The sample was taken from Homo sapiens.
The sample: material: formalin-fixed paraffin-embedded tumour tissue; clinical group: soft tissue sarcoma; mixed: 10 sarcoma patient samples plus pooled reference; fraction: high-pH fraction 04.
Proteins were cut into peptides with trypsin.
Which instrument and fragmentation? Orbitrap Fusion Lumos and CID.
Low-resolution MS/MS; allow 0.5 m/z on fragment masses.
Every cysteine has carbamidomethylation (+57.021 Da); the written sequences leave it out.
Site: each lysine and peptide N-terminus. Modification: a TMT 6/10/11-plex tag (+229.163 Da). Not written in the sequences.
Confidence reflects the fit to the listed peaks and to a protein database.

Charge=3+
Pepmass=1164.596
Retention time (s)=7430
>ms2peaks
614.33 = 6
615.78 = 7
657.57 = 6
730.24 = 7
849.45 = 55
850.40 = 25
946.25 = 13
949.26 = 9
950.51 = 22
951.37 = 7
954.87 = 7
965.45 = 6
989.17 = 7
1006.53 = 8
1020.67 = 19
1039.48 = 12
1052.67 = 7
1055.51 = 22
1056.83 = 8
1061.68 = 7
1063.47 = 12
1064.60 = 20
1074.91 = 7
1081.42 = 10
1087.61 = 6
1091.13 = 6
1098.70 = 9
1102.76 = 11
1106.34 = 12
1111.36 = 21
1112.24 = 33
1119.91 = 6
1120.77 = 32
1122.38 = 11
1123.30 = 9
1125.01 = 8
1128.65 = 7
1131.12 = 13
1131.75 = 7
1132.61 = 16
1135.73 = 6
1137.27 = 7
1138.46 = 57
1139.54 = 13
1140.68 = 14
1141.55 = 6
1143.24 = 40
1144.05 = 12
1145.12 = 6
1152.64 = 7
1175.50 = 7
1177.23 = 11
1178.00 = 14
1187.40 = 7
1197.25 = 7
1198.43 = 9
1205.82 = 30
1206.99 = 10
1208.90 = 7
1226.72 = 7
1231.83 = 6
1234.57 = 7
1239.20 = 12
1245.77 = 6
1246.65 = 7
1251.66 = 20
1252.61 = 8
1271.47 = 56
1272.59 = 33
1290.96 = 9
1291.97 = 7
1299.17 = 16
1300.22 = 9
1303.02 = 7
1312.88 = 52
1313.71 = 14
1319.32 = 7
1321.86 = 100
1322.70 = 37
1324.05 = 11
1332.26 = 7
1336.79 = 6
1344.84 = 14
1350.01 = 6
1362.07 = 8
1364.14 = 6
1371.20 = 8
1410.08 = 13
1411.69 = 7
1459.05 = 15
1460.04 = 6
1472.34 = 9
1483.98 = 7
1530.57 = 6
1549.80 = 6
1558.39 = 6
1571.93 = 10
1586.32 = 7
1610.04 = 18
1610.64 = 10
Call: GVFHGIENFIN(+0.98)EASYMSILGMTPGFGDK selected as M+1, 60%; GVFHGIEN(+0.98)FINEASYMSILGMTPGFGDK selected as M+1, 25%
Protein match: Glutamate dehydrogenase 1, mitochondrial (GLUD1, P00367) | Residues: 275-302 | Organism: Homo sapiens | Neutral mass: 3490.766 Da (M+1 peak)
Explained peaks for the first candidate: b(9)++ at 615.78; y(6)+ at 849.45; y(6)+ iso1 at 850.40; y(7)+ at 950.51; y(7)+ iso1 at 951.37; b(15)++ at 954.87; b(16)++ at 1020.67; y(8)+ at 1081.42; b(18)++ at 1120.77; y(19)++ at 1131.12; y(9)+ at 1138.46; y(9)+ iso1 at 1139.54; b(19)++ at 1177.23; b(20)++ at 1205.82; y(10)+ at 1251.66; y(10)+ iso1 at 1252.61; b(21)++ at 1271.47; b(22)-H2O++ at 1312.88; b(22)++ at 1321.86; b(25)++ at 1472.34; b(27)++ at 1558.39